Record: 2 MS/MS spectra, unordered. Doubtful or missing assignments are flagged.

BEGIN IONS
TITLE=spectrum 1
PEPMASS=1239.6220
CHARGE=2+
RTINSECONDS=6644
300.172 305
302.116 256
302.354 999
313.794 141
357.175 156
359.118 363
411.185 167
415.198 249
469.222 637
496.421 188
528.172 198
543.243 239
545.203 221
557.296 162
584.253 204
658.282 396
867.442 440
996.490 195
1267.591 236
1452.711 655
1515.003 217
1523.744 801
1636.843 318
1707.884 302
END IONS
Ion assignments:
1523.744  y14
1452.711  y13
469.222  y3
867.442  y7
658.282  b5
359.118  int DQD
1636.843  y15
300.172  b2
1707.884  y16
302.116  int WD
415.198  b3
545.203  int WDQD
584.253  y4
996.490  y8
357.175  int QDI
ID: LWDQDIAIAGTGQIEGLLDYMR
P(correct): 99%

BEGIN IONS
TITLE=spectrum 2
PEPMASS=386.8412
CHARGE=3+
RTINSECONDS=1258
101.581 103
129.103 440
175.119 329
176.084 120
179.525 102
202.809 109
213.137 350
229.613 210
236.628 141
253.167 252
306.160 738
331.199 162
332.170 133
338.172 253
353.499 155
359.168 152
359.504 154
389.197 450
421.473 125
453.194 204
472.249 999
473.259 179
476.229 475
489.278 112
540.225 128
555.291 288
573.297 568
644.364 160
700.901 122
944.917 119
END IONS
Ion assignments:
472.249  b4
306.160  y2
476.229  y4-CH4SO
389.197  y3-CH4SO
175.119  y1
555.291  b5-CH4SO
253.167  b2-NH3
453.194  y3
359.168  int RSD
236.628  b4++
540.225  y4
ID: IRSDM(ox)SM(ox)MR
P(correct): 65%
Close rivals: IRSDM(ox)SMM(ox)R [30%]
Too few site-determining ions to place the modification firmly.

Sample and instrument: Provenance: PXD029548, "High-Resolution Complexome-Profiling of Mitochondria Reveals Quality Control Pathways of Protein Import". The biological material was derived from Saccharomyces cerevisiae. Recorded for this sample: material: isolated mitochondria; extract: digitonin-solubilised protein complexes, blue native gel slice; fraction: gel slice 113. Peptides were produced with trypsin as the protease. Instrument of acquisition: Orbitrap Exploris 480.